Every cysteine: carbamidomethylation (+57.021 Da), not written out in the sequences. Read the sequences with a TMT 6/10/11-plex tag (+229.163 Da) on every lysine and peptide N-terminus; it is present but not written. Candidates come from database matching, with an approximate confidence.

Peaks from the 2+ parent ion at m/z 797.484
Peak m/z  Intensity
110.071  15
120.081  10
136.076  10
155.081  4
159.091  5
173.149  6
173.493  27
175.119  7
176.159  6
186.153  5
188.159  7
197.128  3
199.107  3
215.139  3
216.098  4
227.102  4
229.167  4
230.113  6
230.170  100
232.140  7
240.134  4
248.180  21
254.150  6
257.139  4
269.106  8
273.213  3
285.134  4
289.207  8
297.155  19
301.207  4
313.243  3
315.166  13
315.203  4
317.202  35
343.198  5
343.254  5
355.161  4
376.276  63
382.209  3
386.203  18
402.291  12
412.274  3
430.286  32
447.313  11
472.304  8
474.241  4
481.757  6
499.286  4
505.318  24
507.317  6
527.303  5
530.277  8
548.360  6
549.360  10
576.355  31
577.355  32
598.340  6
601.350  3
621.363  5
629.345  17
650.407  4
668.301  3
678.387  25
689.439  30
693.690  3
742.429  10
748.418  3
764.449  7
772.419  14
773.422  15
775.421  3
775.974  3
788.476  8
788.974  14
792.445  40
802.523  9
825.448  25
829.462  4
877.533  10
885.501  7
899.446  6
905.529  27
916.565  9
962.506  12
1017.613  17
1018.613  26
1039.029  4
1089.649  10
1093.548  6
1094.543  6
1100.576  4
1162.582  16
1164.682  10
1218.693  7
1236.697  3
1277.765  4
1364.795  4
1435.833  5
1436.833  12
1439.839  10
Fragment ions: 376.276 = y1 +K, 505.318 = y2 +E, 576.355 = y3 +A, 689.439 = y4 +L, 802.523 = y5 +I, 916.565 = y6 +N, 1017.613 = y7 +T, 1164.682 = y8 +F, 1277.765 = y9 +L, 317.202 = b1 +S, 430.286 = b2 +L, 577.355 = b3 +F, 792.445 = b5 +TN, 905.529 = b6 +I, 1018.613 = b7 +L, 1089.649 = b8 +A, 1218.693 = b9 +E, 412.274 = b2-H2O, 775.421 = b5-NH3, 289.207 = a1, 402.291 = a2, 549.360 = a3, 764.449 = a5, 877.533 = a6, 788.476 = precursor-H2O²⁺, 788.974 = precursor-NH3²⁺, 216.098 = int(TN), 120.081 = F immonium, 230.170 = tag ion
Candidate: SLFTNILAEK, almost certain
Modified residues: only the fixed ones
Calculated monoisotopic mass: 1592.9543 Da
Cleavages seen: 9 of 9
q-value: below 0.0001
Order not fixed by the main ion series: none
Apparently also in the isolation window: DGQVISTSTLPGVQISFSDGR, 3+, precursor 798.42. Ions: 175.119 = y1, 232.140 = y2, 530.277 = b3, 629.345 = b4, 668.301 = y6, 742.429 = b5, 829.462 = b6, 1162.582 = y11

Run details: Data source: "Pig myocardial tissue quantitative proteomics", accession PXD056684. The biological material was derived from Sus scrofa domesticus. Recorded for this sample: strain: Large White; material: myocardial tissue. The digesting enzyme was trypsin. The measurements used Orbitrap Fusion as the mass spectrometer and HCD for fragmentation.